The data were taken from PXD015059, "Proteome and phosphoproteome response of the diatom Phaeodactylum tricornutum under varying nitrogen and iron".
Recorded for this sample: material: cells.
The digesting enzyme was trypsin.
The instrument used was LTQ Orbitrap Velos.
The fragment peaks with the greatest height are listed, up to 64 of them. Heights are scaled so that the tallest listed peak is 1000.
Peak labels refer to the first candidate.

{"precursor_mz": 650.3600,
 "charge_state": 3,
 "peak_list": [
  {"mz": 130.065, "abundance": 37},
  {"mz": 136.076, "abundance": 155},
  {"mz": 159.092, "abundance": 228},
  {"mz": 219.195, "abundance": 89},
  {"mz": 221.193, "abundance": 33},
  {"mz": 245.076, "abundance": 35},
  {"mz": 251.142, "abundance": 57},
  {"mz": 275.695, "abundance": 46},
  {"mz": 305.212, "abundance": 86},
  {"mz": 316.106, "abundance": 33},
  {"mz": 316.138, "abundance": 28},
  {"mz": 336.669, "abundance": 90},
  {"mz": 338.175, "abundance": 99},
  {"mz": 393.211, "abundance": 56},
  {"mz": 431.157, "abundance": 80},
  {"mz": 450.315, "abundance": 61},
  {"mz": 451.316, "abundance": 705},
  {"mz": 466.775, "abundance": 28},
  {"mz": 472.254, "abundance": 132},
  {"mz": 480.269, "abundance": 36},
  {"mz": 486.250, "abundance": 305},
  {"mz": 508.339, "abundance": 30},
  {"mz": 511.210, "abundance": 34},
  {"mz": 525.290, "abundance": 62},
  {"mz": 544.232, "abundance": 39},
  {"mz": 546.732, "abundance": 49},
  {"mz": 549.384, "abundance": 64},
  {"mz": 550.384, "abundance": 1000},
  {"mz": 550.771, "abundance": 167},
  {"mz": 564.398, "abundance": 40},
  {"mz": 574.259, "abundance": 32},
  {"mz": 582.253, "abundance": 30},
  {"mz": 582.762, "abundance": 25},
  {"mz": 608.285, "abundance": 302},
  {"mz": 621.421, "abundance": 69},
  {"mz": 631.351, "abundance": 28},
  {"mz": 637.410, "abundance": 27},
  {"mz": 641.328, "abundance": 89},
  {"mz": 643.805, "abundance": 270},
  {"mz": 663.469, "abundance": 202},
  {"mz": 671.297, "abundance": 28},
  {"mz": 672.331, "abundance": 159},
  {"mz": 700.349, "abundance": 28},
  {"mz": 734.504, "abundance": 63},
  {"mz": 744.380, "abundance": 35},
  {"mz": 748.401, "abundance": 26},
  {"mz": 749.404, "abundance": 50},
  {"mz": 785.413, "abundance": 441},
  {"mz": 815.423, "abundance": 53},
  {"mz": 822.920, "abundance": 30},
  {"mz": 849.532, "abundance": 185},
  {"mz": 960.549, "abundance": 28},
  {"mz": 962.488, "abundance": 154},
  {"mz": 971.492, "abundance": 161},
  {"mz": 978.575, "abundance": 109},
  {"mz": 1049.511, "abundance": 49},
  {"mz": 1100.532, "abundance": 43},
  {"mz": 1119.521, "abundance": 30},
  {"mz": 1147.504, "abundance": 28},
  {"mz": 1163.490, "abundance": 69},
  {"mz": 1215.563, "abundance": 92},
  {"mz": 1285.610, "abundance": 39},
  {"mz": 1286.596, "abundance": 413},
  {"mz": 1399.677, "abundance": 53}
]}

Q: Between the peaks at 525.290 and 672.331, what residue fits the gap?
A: With a residue mass of 147.035, methionine (M) with oxidation matches the gap of 147.041.

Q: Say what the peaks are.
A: Y immonium (136.076), W immonium (159.092), internal-ED (245.076), y2(2+) (275.695), whole tag (305.212), internal-WED (431.157), y1 (451.316), b2 (525.290), y2 (550.384), y3 (663.469), b3 (672.331), y4 (734.504), b4 (785.413), y5 (849.532), b5 (971.492), y6 (978.575), b6 (1100.532), b7 (1215.563), b8 (1286.596), b9 (1399.677)

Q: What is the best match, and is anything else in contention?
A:
1. [iTRAQ8plex]-GYM[Oxidation]LWEDAIVK[iTRAQ8plex], 99%

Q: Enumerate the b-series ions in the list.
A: b2, b3, b4, b5, b6, b7, b8 and b9.